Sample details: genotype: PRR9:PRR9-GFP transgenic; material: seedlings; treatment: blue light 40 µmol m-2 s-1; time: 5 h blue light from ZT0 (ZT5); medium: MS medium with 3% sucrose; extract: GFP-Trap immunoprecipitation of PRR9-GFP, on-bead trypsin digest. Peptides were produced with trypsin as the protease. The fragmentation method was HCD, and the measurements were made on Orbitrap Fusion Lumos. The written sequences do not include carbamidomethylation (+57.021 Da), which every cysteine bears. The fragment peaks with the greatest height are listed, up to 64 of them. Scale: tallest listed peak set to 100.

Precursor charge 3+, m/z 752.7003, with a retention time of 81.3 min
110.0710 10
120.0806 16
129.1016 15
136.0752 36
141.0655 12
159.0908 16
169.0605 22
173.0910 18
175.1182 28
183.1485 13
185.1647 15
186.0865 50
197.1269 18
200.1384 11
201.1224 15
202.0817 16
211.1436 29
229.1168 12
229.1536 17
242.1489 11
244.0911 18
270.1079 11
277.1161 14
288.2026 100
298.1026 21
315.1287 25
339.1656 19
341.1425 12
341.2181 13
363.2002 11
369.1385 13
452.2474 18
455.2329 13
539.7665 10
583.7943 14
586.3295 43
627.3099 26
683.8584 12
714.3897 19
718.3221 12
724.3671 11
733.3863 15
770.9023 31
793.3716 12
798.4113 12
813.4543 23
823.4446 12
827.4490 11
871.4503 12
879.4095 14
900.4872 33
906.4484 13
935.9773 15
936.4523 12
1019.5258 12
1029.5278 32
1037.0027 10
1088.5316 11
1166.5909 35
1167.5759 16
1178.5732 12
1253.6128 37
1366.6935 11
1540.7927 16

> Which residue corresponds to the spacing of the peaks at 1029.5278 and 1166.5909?
The peaks are 137.0631 apart, matching histidine (H) with residue mass 137.0589.

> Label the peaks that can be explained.
175.12: y1 +R, 288.20: y2 +I, 900.49: y8, 1029.53: y9 +E, 1166.59: y10 +H, 583.79: y10²⁺, 1253.61: y11 +S, 627.31: y11²⁺, 1366.69: y12 +I, 683.86: y12²⁺, 733.39: y13²⁺ +V, 871.45: y15²⁺ +FE, 935.98: y16²⁺ +E, 186.09: b2 +AN, 315.13: b3 +E, 169.06: b2-NH3, 298.10: b3-NH3, 369.14: b4-NH3, 201.12: internal IS, 229.12: internal EV, 244.09: internal NE, 277.12: internal EF, 110.07: immonium H, 120.08: immonium F

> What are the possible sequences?
ANEAEFEVISHEGNNIVDIR (99%)